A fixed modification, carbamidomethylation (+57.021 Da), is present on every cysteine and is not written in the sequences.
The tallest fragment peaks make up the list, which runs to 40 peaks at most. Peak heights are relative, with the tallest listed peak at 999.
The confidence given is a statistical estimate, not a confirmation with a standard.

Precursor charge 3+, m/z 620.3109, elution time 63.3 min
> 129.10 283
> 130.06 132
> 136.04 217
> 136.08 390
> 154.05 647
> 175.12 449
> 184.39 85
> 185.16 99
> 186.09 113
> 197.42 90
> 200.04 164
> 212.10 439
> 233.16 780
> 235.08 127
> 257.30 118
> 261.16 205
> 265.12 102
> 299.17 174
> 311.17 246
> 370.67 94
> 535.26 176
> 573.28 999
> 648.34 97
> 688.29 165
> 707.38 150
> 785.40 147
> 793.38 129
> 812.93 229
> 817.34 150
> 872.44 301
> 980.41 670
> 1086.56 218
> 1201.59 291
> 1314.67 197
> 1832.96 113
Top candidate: SM(+15.99)PNVLDTLSHICTVR
Probability correct: 99%
Close rivals: nothing close
Molecular formula: C77H131N23O26S2
Theoretical neutral mass: 1857.9077 Da
Matched intensity: 31%
Source protein: Enoyl reductase (ER) domain-containing protein (ASPBRDRAFT_126966, A0A1L9UHT2)
Location: 275-290
Species: Aspergillus brasiliensis
Residues the ladder does not order: S1-M2, P3-N4, T8-L9, C13-T14
Fragment matches: y1 = 175.12 | y4 = 535.26 | y5 = 648.34 | y6 = 785.40 | y7 = 872.44 | y9 = 1086.56 | y10 = 1201.59 | y11 = 1314.67 | y12(2+) = 707.38 | y14(2+) = 812.93 | b2 = 235.08 | b14(2+) = 793.38 | internal-PNV = 311.17

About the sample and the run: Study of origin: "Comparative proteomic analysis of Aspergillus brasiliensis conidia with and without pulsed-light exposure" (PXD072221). Origin (species): Aspergillus brasiliensis CBS 101740. Experimental condition: strain: CBS 101740; material: conidia; treatment: pulsed light; dose: 1.24 J/cm2. The peptides come from proteins digested with trypsin. Source instrument: Q Exactive HF.